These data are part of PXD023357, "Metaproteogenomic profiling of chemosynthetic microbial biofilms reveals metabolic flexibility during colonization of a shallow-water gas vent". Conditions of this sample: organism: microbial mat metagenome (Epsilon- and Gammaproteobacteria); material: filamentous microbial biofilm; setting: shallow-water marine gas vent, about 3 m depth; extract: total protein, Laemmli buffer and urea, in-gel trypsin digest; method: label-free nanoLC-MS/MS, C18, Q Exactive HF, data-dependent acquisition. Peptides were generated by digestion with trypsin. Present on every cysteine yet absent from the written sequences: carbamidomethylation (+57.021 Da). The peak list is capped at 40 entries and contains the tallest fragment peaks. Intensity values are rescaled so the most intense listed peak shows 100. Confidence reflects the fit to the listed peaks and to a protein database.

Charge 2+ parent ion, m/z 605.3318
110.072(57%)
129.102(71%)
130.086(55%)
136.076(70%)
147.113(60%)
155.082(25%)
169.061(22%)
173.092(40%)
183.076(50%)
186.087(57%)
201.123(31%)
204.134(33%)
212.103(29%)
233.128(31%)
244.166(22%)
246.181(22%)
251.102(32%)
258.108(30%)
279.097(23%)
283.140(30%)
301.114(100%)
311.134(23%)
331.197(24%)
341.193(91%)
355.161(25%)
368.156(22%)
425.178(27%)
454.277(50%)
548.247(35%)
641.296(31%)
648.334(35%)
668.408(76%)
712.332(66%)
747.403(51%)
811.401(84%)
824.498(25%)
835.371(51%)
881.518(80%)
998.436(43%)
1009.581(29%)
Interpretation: EAGAGGVTILHGK (50%); EAGAGGVTIIHGK (50%)
Precursor neutral mass: 1208.649 Da
What each peak is, taking the likeliest candidate: 110.07 immonium H, 129.10 y1-H2O+, 130.09 y1-NH3+, 147.11 y1+, 173.09 a2+, 183.08 b2-H2O+, 186.09 int. GAG, 201.12 int. VT, 204.13 y2+, 258.11 b3+, 311.13 b4-H2O+, 341.19 y3+, 368.16 b5-H2O+, 425.18 b6-H2O+, 454.28 y4+, 668.41 y6+, 824.50 y8+, 881.52 y9+, 1009.58 y11+